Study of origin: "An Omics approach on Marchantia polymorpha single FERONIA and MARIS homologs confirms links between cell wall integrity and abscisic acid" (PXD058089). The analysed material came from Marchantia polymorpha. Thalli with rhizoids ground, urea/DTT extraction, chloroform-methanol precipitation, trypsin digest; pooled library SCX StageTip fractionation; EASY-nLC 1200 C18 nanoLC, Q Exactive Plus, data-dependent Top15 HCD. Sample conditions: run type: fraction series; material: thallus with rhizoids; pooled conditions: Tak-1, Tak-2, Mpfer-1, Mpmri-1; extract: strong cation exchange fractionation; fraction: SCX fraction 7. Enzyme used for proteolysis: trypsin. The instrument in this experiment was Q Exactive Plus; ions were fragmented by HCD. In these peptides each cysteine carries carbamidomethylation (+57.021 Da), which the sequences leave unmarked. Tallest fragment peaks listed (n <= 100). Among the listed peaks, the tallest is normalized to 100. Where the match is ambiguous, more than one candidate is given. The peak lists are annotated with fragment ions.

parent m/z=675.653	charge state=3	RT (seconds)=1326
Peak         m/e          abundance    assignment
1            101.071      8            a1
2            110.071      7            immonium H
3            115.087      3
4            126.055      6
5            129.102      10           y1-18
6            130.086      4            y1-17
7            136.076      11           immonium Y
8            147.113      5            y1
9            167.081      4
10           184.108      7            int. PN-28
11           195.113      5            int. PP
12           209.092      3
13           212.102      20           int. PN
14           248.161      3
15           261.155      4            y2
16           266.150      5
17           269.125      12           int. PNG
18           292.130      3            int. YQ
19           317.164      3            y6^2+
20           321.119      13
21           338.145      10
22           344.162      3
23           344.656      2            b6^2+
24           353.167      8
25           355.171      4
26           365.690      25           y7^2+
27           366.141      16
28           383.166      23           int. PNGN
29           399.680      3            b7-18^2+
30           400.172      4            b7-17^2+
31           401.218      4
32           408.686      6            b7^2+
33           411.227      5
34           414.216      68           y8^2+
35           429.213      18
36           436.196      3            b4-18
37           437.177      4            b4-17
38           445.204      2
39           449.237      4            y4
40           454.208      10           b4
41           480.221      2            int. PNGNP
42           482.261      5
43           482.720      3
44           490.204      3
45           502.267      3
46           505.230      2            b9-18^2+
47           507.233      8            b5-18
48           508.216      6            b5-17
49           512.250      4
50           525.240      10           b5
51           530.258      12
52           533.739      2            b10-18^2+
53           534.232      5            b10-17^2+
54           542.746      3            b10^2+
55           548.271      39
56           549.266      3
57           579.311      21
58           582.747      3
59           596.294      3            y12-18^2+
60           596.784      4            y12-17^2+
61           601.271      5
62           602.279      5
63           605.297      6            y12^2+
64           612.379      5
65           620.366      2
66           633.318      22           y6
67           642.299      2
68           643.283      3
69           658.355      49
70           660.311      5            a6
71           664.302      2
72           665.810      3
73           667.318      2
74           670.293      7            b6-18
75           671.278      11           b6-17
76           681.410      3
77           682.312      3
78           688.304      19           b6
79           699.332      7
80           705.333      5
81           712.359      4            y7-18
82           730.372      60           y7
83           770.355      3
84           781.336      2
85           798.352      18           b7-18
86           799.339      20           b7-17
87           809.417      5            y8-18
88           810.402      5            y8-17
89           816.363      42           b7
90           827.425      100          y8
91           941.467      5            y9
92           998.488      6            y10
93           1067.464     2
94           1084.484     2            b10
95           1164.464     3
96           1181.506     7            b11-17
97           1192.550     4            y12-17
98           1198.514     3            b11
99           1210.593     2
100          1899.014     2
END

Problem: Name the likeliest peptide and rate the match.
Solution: QSHTAYQPNGNPPPSSTNK (prob. 99%)

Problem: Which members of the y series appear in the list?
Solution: y1, y2, y4, y6, y7, y8, y9, y10 and y12.

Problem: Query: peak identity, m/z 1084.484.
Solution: Ion b10 is the peak at m/z 1084.484: the first 10 residues (QSHTAYQPNG), charge 1+.